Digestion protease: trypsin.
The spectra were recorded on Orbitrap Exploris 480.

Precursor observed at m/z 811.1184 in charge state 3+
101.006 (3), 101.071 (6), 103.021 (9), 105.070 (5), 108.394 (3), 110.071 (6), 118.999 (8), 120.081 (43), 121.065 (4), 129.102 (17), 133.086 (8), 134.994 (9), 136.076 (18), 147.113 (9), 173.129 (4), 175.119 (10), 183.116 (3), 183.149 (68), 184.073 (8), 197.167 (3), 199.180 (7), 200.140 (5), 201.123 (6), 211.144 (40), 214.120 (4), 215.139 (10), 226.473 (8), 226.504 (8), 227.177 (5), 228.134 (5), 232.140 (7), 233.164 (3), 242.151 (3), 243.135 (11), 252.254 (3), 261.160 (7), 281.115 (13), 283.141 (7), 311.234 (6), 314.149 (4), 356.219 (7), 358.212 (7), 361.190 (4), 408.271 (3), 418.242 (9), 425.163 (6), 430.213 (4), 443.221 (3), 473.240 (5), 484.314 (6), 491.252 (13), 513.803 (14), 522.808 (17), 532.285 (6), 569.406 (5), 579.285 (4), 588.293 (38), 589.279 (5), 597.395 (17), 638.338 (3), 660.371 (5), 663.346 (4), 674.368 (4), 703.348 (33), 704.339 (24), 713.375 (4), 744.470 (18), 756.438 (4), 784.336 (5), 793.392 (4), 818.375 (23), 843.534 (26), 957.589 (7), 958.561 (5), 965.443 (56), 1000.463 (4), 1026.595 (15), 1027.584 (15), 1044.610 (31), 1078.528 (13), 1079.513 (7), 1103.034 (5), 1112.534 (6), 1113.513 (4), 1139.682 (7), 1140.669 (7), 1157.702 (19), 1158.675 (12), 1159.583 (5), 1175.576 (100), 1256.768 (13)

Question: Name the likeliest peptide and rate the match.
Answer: KIELIFVNSLVPIFDGNNSVGR
Reliability: 0.99
Next best: n/a

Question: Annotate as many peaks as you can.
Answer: 120.081 = immonium F | 173.129 = internal-SL-28 | 175.119 = y1 | 183.149 = internal-PI-28 | 199.180 = internal-LI-28 | 201.123 = internal-SL | 211.144 = internal-PI | 214.120 = internal-VN | 215.139 = internal-IE-28 | 227.177 = internal-LI | 232.140 = y2 | 233.164 = internal-IF-28 | 243.135 = internal-IE | 261.160 = internal-IF | 356.219 = internal-IEL | 358.212 = internal-PIF | 361.190 = internal-FVN | 418.242 = y4 | 473.240 = internal-PIFD | 484.314 = b4 | 513.803 = b9-18(2+) | 522.808 = b9(2+) | 532.285 = y5 | 569.406 = a5 | 579.285 = y11-18(2+) | 588.293 = y11(2+) | 597.395 = b5 | 703.348 = y7 | 744.470 = b6 | 818.375 = y8 | 843.534 = b7 | 957.589 = b8 | 965.443 = y9 | 1026.595 = b9-18 | 1027.584 = b9-17 | 1044.610 = b9 | 1078.528 = y10 | 1139.682 = b10-18 | 1140.669 = b10-17 | 1157.702 = b10 | 1175.576 = y11 | 1256.768 = b11